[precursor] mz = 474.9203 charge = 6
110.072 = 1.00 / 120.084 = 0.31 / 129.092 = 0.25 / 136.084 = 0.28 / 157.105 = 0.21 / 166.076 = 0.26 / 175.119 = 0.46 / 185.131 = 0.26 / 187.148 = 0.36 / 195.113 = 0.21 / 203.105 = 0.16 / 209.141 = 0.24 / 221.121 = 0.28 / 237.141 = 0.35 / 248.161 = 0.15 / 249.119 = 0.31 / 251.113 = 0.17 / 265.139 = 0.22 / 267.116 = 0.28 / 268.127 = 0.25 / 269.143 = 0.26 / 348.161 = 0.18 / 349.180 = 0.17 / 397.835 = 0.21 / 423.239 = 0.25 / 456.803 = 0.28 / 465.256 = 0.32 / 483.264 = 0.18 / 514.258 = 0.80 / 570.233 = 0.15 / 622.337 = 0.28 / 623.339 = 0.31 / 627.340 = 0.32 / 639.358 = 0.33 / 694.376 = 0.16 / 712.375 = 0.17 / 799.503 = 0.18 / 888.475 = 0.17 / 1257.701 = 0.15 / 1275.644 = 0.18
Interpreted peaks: y1 +R at 175.119, y5 at 639.358, y10 at 1275.644, b5 at 627.340, y5-NH3 at 622.337, int. PNPR at 465.256, imm H at 110.072, imm F at 120.084
Sequence: IERLDPTLTFFHVELQHEPNPRR
Estimated probability: 60%
Also possible: another sequence or form [40%]
Neutral mass: 2843.478 Da

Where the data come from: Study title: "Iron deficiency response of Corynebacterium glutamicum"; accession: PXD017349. The sample originates from Corynebacterium glutamicum ATCC 13032. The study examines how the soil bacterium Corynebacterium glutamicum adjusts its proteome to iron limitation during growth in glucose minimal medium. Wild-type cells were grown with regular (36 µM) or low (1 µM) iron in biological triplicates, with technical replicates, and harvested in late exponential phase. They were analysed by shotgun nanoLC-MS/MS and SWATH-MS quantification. Conditions of this sample: strain: ATCC 13032; genotype: wild type; material: cells; medium: glucose minimal medium; time: late exponential phase; treatment: regular iron; dose: 36 µM iron. Proteins were subjected to digestion with trypsin. Recorded on TripleTOF 6600.